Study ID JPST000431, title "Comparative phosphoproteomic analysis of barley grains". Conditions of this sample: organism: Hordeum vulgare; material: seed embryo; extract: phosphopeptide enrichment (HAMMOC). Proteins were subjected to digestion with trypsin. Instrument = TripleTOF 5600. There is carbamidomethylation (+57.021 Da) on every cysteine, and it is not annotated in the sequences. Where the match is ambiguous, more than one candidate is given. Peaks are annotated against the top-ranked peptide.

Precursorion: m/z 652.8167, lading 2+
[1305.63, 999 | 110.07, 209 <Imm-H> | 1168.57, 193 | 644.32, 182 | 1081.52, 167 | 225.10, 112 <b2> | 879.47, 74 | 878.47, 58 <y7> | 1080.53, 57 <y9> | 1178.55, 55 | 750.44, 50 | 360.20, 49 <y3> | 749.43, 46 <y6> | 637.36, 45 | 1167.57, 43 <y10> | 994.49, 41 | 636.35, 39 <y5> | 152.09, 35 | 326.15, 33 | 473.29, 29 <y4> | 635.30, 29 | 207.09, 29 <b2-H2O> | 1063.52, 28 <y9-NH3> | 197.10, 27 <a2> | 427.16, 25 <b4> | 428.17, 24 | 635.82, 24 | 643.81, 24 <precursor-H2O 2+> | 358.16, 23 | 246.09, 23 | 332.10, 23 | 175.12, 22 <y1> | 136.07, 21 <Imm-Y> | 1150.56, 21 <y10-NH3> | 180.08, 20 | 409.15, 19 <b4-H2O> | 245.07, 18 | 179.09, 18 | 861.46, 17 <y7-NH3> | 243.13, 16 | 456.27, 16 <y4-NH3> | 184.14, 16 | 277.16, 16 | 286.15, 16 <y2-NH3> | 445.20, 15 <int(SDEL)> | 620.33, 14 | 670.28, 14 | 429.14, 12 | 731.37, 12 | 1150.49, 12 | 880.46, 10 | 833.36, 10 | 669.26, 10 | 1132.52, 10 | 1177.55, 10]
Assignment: HSSDELYLGQR 99%
PTMs: none | Theoretical neutral mass: 1303.6157 Da | Error: +2.4 ppm | Explained intensity: 29% | Neutral mass: 1303.619 Da | Stretches of unproven order: S3-D4, G9-Q10